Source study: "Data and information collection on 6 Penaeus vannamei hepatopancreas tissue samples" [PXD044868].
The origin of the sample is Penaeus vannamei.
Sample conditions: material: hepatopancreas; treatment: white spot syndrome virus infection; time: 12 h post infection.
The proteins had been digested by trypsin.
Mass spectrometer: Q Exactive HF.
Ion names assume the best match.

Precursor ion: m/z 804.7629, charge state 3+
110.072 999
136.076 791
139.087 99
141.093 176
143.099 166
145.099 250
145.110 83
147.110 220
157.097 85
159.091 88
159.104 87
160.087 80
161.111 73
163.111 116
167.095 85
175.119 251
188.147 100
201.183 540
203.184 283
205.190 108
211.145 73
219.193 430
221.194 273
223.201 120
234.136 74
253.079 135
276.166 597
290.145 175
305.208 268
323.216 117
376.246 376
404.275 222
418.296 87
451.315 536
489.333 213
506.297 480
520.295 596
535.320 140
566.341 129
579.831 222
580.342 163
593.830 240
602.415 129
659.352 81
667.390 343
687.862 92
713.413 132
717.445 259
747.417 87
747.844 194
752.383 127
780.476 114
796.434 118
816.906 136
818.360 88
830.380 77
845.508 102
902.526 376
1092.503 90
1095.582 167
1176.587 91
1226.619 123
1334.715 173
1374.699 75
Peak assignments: 451.315 y1 +K(+304.21), 667.390 y3 +SE, 780.476 y4 +I, 1095.582 y7 +GEE, 1226.619 y8 +M, 376.246 b1 +(+304.21)-A, 489.333 b2 +L, 602.415 b3 +I, 717.445 b4 +D, 845.508 b5 +Q, 902.526 b6 +G, 520.295 b7++ +H, 593.830 b8++ +F, 659.352 b9++ +M, 1374.699 b10 +G, 687.862 b10++, 752.383 b11++ +E, 816.906 b12++ +E, 110.072 immonium H
Candidate peptides:
* (+304.21)-ALIDQGHFMGEEISEK(+304.21) [99%]
Calculated monoisotopic mass: 2411.2616 Da
Precursor error: +2.2 ppm
Explained intensity: 38%
From protein: Putative spectrin beta chain, non-erythrocytic 2 isoform X1 (C7M84_022168, A0A423U7J3)
Protein positions: 3327-3342
Organism: Penaeus vannamei
Precursor neutral mass: 2411.267 Da
Cleavage: one end was not made by the enzyme